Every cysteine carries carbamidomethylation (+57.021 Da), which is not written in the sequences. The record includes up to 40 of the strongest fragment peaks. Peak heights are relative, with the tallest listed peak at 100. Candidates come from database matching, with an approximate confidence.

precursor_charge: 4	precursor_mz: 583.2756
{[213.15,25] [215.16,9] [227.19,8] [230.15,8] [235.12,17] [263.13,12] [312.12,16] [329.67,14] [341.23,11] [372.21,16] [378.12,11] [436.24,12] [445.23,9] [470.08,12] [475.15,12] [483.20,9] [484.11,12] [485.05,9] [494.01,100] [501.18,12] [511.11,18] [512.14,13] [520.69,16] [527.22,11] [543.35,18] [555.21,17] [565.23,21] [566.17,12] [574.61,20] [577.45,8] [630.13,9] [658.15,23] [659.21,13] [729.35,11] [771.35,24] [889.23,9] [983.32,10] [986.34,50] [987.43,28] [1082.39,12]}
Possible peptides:
#1 IEMHFLPDVYVPCEVCHGK	0.99
Theoretical neutral mass: 2329.0694 Da
Mass error: +1.7 ppm
Explained intensity: 55%
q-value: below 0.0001
Protein: UvrABC system protein A (uvrA, O34863)
Position in protein: 749-767
Order not shown by the fragments: I1-H4, P7-D8, E14-V15, H17-K19
Fragment assignments: y3 +HGK = 341.23, y4 +C = 501.18, y6 +EV = 729.35, y7 +C = 889.23, y7++ = 445.23, y8 +P = 986.34, y8++ = 494.01, y9++ +V = 543.35, y13+++ = 520.69, b4 = 511.11, b5 +F = 658.15, b5++ = 329.67, b6 +L = 771.35, b8 +PD = 983.32, b9 +V = 1082.39, y4-NH3 = 484.11, y8 13C = 987.43

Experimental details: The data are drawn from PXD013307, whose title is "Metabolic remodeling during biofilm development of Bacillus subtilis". Sample species: Bacillus subtilis subsp. subtilis NCIB 3610 = ATCC 6051 = DSM 10. Experimental condition: strain: NCIB 3610; material: pellicle biofilm cells; time: 28 h. Protein cleavage by trypsin. Fragmented using HCD. The fragment scans are low resolution (about ±0.5 m/z).